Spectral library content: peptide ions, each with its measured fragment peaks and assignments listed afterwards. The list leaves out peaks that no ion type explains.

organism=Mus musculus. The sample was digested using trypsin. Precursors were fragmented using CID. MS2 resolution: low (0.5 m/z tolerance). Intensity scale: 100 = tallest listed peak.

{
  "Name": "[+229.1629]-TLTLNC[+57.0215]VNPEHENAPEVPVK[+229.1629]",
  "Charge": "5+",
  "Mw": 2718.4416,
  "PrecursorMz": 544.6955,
  "peakList": [[286.8, 100, "y3++"], [376.2, 19, "y1"], [377.2, 5, "y1 isotope"], [475.3, 8, "y2"], [476.3, 4, "y2 isotope"], [563.8, 13, "y13+++"], [572.3, 22, "y3"], [573.4, 7, "y3 isotope"], [596.7, 27, "y14+++"], [650.0, 10, "y15+++"], [688.2, 15, "y16+++"], [912.2, 45, "b14++"], [1024.9, 14, "b16++"]]
}
How sure: 0.99

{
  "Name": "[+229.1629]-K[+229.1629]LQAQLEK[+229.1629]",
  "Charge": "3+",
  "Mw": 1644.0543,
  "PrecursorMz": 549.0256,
  "peakList": [[376.2, 22, "y1"], [377.2, 5, "y1 isotope"], [414.8, 62, "b3++"], [450.2, 31, "b4++"], [505.2, 33, "y2"], [514.2, 93, "b5++"], [543.2, 100, "precursor-H2O+++"], [570.7, 42, "b6++"], [587.3, 9, "b1"], [618.2, 33, "y3"], [635.1, 25, "b7++"], [817.3, 24, "y5"], [818.1, 4, "y5 isotope"], [828.4, 4, "b3"]]
}
How sure: 0.99